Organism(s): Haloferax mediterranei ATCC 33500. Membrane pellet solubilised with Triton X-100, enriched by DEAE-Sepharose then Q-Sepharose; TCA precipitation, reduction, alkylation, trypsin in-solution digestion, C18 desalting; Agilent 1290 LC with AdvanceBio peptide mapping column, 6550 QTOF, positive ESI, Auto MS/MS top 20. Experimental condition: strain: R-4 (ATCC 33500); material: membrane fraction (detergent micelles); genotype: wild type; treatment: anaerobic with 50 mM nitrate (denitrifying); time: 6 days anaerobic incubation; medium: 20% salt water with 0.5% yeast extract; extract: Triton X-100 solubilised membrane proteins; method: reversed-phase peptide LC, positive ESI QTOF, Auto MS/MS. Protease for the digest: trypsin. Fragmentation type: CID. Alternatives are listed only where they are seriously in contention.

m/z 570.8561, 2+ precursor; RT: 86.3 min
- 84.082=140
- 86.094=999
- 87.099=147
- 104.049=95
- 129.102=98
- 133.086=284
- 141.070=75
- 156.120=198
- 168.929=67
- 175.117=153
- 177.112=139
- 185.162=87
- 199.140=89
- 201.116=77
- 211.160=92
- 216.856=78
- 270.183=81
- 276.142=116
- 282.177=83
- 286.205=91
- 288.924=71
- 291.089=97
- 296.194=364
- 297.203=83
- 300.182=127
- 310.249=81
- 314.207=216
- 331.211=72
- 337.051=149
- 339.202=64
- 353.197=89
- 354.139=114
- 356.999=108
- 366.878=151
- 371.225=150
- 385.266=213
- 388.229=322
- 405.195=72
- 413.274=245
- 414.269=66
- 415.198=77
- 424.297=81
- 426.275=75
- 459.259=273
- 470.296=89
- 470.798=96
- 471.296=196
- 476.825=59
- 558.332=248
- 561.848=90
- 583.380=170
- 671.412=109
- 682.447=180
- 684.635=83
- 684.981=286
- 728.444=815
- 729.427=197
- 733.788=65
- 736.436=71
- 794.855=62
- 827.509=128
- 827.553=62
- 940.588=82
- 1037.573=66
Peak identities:
  86.094 imm(L/I)
  87.099 imm(L/I) 13C
  175.117 y(1)
  296.194 b(3)-H2O
  314.207 b(3)
  331.211 y(3)
  388.229 y(4)
  413.274 b(4)
  459.259 y(5)
  470.296 b(5)
  470.798 y(10)++
  558.332 y(6)
  561.848 prec-H2O++
  583.380 b(6)
  671.412 y(7)
  682.447 b(7)
  728.444 y(8)
  827.509 y(9)
  940.588 y(10)
Best candidate: LSLVGLVAGGVR
Certainty: near certain, 99%
Alternative assignments: none
Formula: C51H93N15O14 | Calculated monoisotopic mass: 1139.7026 Da | Precursor error: -4.4 ppm | Backbone bonds with an ion: 9 of 11 | Protein match: DUF8097 domain-containing protein (BM92_00990, M0J9U5) | Neutral mass: 1139.698 Da | Stretches of unproven order: L1-S2, G10-V11